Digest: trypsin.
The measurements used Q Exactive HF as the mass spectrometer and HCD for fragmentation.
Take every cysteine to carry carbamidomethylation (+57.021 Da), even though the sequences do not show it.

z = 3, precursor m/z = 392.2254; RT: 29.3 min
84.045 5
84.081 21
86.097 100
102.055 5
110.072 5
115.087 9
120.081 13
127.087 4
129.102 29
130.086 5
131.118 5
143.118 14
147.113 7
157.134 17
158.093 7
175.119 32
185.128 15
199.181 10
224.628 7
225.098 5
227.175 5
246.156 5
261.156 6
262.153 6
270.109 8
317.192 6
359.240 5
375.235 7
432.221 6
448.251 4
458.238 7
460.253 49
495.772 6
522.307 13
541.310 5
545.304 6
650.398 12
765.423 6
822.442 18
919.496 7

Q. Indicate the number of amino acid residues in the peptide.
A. 11 residues.

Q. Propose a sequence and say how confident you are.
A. IAAPGDKYLAR
P(correct): 0.99

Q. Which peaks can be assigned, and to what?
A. y1 (175.12), y2 (246.16), y3 (359.24), y4 (522.31), y5 (650.40), y6 (765.42), y7 (822.44), y8 (919.50), y8^2 (460.25), y9^2 (495.77), b2 (185.13), y1-NH3 (158.09), y5-NH3^2 (317.19), a2 (157.13), int. PGD (270.11), Imm-K-NH3 (84.08), Imm-L/I (86.10)

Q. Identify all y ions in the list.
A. y1, y2, y3, y4, y5, y6, y7, y8 and y9.

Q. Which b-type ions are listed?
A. b2.

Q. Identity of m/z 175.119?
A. m/z 175.119 is labelled y1, which refers to the last residue (R), charge 1+.